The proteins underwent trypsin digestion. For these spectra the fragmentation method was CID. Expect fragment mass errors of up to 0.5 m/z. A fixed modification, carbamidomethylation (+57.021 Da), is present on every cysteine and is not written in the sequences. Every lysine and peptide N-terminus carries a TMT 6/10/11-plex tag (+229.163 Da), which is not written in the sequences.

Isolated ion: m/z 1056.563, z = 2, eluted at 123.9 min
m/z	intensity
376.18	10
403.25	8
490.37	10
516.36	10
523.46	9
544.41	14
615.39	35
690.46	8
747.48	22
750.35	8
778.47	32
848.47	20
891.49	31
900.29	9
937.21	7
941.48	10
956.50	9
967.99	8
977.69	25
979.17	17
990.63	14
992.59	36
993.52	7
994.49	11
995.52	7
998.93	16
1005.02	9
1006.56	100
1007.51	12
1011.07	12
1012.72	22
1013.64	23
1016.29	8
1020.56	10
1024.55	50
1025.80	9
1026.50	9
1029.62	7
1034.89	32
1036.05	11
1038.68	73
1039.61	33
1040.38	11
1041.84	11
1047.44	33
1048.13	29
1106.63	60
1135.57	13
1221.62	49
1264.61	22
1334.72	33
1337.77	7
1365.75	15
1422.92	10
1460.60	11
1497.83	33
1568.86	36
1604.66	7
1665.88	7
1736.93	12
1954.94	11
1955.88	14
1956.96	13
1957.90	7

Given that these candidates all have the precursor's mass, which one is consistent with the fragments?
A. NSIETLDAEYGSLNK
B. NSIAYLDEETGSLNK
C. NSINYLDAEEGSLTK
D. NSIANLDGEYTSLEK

Answer: B

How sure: high
Assigned peaks:
376.18 → y1
490.37 → y2
690.46 → y4
747.48 → y5
848.47 → y6
977.69 → y7
1106.63 → y8
1221.62 → y9
1334.72 → y10
1497.83 → y11
1568.86 → y12
544.41 → b3
615.39 → b4
778.47 → b5
891.49 → b6
1006.56 → b7
1135.57 → b8
1264.61 → b9
1365.75 → b10
1736.93 → b14
403.25 → a2
516.36 → a3
750.35 → a5
1337.77 → a10
1047.44 → parent-H2O++
1007.51 → b7 isotope